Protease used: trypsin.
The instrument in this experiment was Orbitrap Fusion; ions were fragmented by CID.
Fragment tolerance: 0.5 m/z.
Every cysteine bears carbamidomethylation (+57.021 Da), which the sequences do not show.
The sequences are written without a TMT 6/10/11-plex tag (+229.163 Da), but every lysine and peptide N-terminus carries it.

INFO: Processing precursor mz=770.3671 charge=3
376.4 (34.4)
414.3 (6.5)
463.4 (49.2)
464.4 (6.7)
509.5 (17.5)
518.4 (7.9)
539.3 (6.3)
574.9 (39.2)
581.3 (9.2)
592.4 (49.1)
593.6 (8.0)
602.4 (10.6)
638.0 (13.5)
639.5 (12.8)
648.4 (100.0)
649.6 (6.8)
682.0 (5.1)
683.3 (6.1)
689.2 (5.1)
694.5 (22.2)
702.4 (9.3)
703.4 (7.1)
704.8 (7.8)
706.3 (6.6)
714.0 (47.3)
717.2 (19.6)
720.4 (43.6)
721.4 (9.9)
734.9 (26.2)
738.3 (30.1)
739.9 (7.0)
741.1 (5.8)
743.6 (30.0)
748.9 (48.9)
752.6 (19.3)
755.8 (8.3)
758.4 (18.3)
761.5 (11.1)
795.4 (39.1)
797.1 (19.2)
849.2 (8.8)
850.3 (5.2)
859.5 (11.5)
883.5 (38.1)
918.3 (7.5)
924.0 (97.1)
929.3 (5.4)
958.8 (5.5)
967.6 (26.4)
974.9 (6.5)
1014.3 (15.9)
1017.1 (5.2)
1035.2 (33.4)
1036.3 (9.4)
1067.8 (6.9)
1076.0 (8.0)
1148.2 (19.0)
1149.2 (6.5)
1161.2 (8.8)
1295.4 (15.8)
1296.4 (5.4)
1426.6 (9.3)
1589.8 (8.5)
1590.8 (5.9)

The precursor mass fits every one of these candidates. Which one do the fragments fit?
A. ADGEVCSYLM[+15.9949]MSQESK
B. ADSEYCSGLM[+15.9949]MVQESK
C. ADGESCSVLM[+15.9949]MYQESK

Best fit: C
How many b and y ions match? 6 for A, 6 for B and 17 for C.

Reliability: 99%
Peak assignments:
y1: 376.4
y2: 463.4
y2 isotope: 464.4
b8-H2O 2+: 509.5
b8 2+: 518.4
b9 2+: 574.9
y7 2+: 581.3
y3: 592.4
b4: 602.4
y8 2+: 638.0
b10-H2O 2+: 639.5
b10 2+: 648.4
b5: 689.2
y4-H2O: 702.4
b11-H2O 2+: 704.8
b11 2+: 714.0
y4: 720.4
y4 isotope: 721.4
b12 2+: 795.4
b6: 849.2
b6 isotope: 850.3
b13 2+: 859.5
y5: 883.5
b7-H2O: 918.3
b14 2+: 924.0
b15 2+: 967.6
y6: 1014.3
b8: 1035.2
b8 isotope: 1036.3
b10: 1295.4
b10 isotope: 1296.4
b11: 1426.6
b12: 1589.8
b12 isotope: 1590.8